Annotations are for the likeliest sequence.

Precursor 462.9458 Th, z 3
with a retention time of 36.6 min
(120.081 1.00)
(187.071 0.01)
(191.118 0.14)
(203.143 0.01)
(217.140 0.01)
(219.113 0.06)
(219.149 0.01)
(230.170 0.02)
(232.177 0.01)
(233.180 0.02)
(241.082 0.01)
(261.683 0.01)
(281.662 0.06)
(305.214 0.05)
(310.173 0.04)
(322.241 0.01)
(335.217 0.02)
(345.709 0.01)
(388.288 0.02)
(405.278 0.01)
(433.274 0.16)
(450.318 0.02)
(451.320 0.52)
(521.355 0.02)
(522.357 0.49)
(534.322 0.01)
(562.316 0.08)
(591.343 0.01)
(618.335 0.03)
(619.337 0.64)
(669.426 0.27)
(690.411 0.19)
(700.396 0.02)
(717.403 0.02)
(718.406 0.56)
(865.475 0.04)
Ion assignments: {"451.320": "y1", "522.357": "y2", "261.683": "y2++", "669.426": "y3", "335.217": "y3++", "433.274": "b1", "562.316": "b2", "619.337": "b3", "718.406": "b4", "865.475": "b5", "700.396": "b4-H2O", "405.278": "a1", "534.322": "a2", "591.343": "a3", "690.411": "a4", "187.071": "EG internal", "191.118": "FA-CO internal", "219.113": "FA internal", "120.081": "immonium F", "305.214": "intact tag"}
Peptide call: (+304.21)-QEGVFAK(+304.21) (prob. 0.99)
Chemical formula: C51[13C]14H105N11[15N]4O17
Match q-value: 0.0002
Protein match: Fatty acid synthase (Fasn, P19096)
Taxon: Mus musculus
Neutral mass: 1385.816 Da

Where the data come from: Species sampled: Mus musculus. Sample details: extract: streptavidin-enriched biotinylated proteins; fraction: fraction 6. Digest: trypsin. How were the ions fragmented? By HCD.